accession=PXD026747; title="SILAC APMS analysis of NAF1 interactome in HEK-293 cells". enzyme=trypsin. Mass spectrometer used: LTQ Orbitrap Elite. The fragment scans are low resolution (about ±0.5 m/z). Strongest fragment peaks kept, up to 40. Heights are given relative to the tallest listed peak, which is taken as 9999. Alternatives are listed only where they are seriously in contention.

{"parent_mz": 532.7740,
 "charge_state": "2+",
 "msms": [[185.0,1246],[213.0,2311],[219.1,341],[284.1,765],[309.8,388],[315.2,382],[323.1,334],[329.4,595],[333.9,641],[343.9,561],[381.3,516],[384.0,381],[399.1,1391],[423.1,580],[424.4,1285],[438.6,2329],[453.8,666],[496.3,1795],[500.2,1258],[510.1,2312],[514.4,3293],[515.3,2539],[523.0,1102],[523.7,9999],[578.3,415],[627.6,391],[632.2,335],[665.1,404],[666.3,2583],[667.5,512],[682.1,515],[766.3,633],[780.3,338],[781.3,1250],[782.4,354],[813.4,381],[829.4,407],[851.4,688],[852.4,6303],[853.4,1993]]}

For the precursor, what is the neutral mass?
M = (m/z − 1.00728) × 2 = 1063.533 Da.

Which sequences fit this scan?
VLADPSDDTK[Label:2H(4)], secure, 99%

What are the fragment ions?
185.0 a2
213.0 b2
284.1 b3
381.3 b4-H2O
399.1 b4
496.3 b5
523.7 precursor-H2O++
666.3 y6
781.3 y7
782.4 y7 iso1
813.4 b8
852.4 y8
853.4 y8 iso1

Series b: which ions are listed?
b2, b3, b4, b5 and b8.

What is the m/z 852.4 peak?
The signal at m/z 852.4 corresponds to y8, namely the last 8 residues (ADPSDDTK), charge 1+.